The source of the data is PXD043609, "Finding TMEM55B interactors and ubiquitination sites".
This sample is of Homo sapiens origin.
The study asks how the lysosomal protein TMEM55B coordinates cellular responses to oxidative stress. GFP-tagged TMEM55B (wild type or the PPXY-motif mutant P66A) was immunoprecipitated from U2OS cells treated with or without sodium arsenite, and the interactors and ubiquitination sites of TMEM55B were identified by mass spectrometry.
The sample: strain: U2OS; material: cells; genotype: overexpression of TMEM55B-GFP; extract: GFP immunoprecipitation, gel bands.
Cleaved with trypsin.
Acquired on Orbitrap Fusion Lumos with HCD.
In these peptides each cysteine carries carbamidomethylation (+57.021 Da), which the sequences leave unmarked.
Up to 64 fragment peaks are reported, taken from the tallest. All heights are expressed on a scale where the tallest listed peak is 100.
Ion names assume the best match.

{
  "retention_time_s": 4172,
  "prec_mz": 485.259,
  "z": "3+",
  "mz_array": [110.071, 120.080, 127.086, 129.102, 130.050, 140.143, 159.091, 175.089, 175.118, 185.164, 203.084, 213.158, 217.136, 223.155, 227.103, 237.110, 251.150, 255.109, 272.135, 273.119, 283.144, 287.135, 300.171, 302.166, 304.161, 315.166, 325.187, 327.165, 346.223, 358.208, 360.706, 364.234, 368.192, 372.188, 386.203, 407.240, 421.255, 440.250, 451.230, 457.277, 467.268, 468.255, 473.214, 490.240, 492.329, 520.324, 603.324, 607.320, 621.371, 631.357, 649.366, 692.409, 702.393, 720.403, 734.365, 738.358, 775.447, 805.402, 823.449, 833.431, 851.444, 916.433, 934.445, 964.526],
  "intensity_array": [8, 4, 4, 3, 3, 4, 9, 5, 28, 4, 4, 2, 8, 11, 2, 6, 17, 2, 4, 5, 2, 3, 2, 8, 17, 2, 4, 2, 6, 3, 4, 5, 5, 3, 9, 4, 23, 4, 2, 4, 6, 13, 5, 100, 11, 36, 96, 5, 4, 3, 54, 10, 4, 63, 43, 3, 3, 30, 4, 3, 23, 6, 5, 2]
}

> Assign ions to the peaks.
mz,ion
175.118,y1 +R
304.161,y2 +E
490.240,y3 +W
603.324,y4 +L
302.166,y4^2
734.365,y5 +M
805.402,y6 +A
934.445,y7 +E
251.150,b2 +HL
364.234,b3 +L
421.255,b4 +G
520.324,b5 +V
649.366,b6 +E
325.187,b6^2
720.403,b7 +A
360.706,b7^2
851.444,b8 +M
964.526,b9 +L
287.135,y2-17
473.214,y3-17
237.110,y3-17^2
916.433,y7-18
346.223,b3-18
631.357,b6-18
702.393,b7-18
833.431,b8-18
223.155,a2
492.329,a5
621.371,a6
692.409,a7
823.449,a8
175.089,internal AM-28
203.084,internal AM
300.171,internal LW
110.071,Imm-H
159.091,Imm-W

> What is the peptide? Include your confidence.
HLLGVEAMLWER
Posterior probability: 99%
Other candidates: none close

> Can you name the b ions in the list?
b2, b3, b4, b5, b6, b7, b8 and b9.